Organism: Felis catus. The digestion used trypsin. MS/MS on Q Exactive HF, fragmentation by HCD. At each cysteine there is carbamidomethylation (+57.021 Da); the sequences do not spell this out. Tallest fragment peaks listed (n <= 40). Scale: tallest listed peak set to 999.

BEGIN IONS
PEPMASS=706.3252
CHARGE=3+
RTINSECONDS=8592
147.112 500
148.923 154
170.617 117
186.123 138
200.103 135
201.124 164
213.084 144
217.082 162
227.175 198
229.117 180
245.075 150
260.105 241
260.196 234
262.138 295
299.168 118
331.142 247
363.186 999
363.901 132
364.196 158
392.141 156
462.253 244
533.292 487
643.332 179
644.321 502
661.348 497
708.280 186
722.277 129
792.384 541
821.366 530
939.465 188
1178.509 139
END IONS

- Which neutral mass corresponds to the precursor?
  The neutral mass is 2115.954 Da, from (m/z − 1.00728) × 3.

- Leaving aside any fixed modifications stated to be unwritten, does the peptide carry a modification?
  Negative.

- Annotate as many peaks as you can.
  [(363.186, "y3"), (792.384, "y7"), (821.366, "b7"), (644.321, "y6-NH3"), (147.112, "y1"), (661.348, "y6"), (533.292, "y5"), (262.138, "y2"), (331.142, "internal-MQA"), (462.253, "y4"), (260.105, "internal-MQ"), (227.175, "internal-LL"), (708.280, "b6"), (229.117, "internal-DL"), (643.332, "y6-H2O"), (201.124, "internal-VT"), (217.082, "internal-TD"), (392.141, "internal-DEF"), (245.075, "internal-DE"), (1178.509, "b10"), (186.123, "b2"), (200.103, "internal-QA"), (299.168, "internal-QAV")]

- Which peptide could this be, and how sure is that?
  {"GKEYDDLLDEFMQAVTDK": 0.99}